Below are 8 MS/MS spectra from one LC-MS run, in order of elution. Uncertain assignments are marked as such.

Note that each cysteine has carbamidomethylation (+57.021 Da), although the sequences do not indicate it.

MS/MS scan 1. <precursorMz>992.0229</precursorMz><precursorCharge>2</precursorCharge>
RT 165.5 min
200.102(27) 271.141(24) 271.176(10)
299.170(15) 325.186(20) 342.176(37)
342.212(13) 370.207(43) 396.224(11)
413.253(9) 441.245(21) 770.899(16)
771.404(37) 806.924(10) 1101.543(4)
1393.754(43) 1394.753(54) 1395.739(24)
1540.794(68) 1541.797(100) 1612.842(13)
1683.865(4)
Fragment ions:
200.102,b3
271.176,a4
299.170,b4
342.212,a5
370.207,b5
441.245,b6
770.899,y14^2+
771.404,y14^2+ 13C
1101.543,y9
1540.794,y14
1541.797,y14 13C
Possible peptides:
#1 AGAVAAPTAGLHFDEALLEK picked at isotope +2: 90%
Theoretical neutral mass: 1980.0316 Da

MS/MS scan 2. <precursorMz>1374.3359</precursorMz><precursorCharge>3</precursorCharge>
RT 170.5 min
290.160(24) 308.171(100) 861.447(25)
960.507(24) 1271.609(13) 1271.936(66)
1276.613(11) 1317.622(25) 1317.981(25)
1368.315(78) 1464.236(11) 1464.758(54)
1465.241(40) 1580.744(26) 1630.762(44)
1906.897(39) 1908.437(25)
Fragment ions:
290.160,b3-18
308.171,b3
861.447,b8
960.507,b9
1271.609,y33^3+
1271.936,y33^3+ 13C
1368.315,p-17^3+
1580.744,y27^2+
1906.897,y33^2+
Possible peptides:
#1 GIHPDLIDVPKDEVKPEQFDERHADDDEPFSALAFK picked at isotope +1: 60%

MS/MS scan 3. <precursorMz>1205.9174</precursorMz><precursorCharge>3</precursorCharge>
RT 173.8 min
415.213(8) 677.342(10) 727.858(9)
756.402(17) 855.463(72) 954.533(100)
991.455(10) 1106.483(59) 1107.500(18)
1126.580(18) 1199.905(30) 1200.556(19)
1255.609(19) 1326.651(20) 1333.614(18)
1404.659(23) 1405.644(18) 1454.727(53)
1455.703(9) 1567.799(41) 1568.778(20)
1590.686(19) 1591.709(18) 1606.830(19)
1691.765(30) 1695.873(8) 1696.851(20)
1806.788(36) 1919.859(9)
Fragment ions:
415.213,y3
677.342,y5
727.858,b14^2+
756.402,b7
855.463,b8
954.533,b9
991.455,y8
1106.483,y9
1126.580,b11
1199.905,p-17^3+
1255.609,b12
1326.651,b13
1333.614,y11
1404.659,y12
1454.727,b14
1567.799,b15
1691.765,y15
1695.873,b16
1806.788,y16
1919.859,y17
Possible peptides:
#1 IRDNGSLVVGDEAQIQLDTGEAQVDNAEYVMHK picked at isotope +1: 98%
Theoretical neutral mass: 3613.7319 Da

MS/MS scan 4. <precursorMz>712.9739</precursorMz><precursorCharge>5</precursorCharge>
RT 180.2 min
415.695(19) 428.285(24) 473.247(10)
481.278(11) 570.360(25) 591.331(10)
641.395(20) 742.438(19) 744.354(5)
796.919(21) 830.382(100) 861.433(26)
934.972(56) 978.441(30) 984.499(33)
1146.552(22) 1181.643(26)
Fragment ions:
428.285,y4
481.278,int PVAAAA
570.360,y6
591.331,y13^2+
641.395,y7
742.438,y8
744.354,b7
1146.552,b11
1181.643,y13
Possible peptides:
#1 TPAAQQFYAPAPMAAAPAAAPVAAAAPAAEATAAAPALK picked at isotope +2: 60%

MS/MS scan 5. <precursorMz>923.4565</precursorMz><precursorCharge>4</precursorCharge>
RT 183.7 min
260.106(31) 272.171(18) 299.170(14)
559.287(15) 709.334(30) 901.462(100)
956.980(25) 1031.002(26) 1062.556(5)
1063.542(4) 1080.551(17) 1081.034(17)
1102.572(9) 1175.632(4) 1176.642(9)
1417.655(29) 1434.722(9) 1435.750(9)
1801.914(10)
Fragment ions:
260.106,int MQ
299.170,b3
709.334,b14^2+
901.462,y17^2+
956.980,y18-17^2+
1031.002,y19^2+
1080.551,y20^2+
1417.655,b14
1801.914,y17
Possible peptides:
#1 NALEEAGFKAADAEIVMQPTTSAELDQDGAEKVLK picked at isotope +1: 55%

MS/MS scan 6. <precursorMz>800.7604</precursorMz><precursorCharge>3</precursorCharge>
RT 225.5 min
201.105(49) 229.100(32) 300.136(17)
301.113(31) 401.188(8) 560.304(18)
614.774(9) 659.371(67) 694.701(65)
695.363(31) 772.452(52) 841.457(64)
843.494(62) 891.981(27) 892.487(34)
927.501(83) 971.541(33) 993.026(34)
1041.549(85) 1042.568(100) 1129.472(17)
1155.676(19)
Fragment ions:
201.105,int PM-28
229.100,int PM
300.136,int PMA
401.188,int PMAT
659.371,y6
694.701,y19^3+
841.457,y15^2+
843.494,y8
891.981,y16^2+
892.487,y16^2+ 13C
927.501,y17^2+
993.026,y18^2+
1041.549,y19^2+
Possible peptides:
#1 LGFPMATPELRDEVLAKLEAAQ picked at isotope +1: 90%
Theoretical neutral mass: 2398.2566 Da

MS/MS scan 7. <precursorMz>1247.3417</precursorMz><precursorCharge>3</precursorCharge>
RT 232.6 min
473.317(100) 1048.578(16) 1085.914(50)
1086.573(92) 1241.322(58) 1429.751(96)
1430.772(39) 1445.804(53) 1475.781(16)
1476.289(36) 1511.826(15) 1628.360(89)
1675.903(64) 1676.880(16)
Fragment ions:
473.317,y4
1048.578,y9
1241.322,p-17^3+
1445.804,y13
1475.781,y26^2+
1476.289,y26^2+ 13C
1628.360,y29^2+
1675.903,y15
Possible peptides:
#1 ILQEPHASLTEQYQALLKTEGLNIEFLADGIKR picked at isotope +1: 30%
#2 ILQEPHASLTEQYQALLKTEGLNIEFIADGIKR picked at isotope +1: 30%
These differ only by I and L, which have the same mass.

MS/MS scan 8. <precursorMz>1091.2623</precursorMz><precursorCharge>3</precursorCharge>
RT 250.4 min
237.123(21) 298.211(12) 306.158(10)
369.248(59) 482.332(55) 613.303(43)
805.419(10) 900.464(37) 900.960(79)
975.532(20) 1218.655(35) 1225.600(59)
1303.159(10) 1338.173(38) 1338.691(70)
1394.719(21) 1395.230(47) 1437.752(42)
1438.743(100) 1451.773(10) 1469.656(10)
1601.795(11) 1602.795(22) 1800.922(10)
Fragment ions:
298.211,b3
306.158,y2
369.248,b4
482.332,b5
613.303,y10^2+
1225.600,y10
1338.173,y22^2+
1394.719,y23^2+
1395.230,y23^2+ 13C
1469.656,y12
Possible peptides:
#1 LALALIAWERPNLLLLDEPTNHLDLEMR picked at isotope +2: 90%
Theoretical neutral mass: 3268.7642 Da

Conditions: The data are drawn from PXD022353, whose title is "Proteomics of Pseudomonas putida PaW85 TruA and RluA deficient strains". Organism of origin: Pseudomonas putida KT2440. Peptides were generated by digestion with trypsin. The instrument used was LTQ Orbitrap XL.